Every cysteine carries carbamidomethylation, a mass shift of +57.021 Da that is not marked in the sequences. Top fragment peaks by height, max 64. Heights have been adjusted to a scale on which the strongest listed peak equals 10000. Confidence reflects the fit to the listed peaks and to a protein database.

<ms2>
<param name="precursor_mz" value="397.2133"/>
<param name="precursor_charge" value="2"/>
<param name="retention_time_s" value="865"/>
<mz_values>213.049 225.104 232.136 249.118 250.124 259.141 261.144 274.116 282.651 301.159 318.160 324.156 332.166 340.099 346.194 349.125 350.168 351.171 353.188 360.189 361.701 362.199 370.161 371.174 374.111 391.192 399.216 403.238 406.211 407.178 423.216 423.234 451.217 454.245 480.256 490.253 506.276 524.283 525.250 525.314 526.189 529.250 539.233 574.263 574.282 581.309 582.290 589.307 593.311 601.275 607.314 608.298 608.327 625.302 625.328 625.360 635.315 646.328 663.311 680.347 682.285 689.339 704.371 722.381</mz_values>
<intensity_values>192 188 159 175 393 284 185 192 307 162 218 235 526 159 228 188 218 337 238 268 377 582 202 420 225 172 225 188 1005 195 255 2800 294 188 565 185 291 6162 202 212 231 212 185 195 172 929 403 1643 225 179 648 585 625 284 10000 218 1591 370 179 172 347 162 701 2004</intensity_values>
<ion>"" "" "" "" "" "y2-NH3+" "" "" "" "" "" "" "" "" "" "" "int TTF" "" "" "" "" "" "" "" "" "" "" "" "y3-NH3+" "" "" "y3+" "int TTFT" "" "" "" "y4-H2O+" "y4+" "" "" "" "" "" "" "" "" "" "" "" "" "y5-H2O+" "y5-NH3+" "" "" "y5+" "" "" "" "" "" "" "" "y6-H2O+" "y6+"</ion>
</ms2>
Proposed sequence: APTTFTR (confidence 99%)
Monoisotopic mass: 792.4130 Da | Backbone bonds with an ion: 4 of 6 | Protein's organism: Caulobacter vibrioides | Neutral mass: 792.412 Da | Residues the ladder does not order: F5-R7

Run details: Species of origin: Caulobacter vibrioides NA1000. The sample: strain: NA1000; medium: PYE. The sample was digested using trypsin. The mass spectrometer used for acquisition was timsTOF Pro.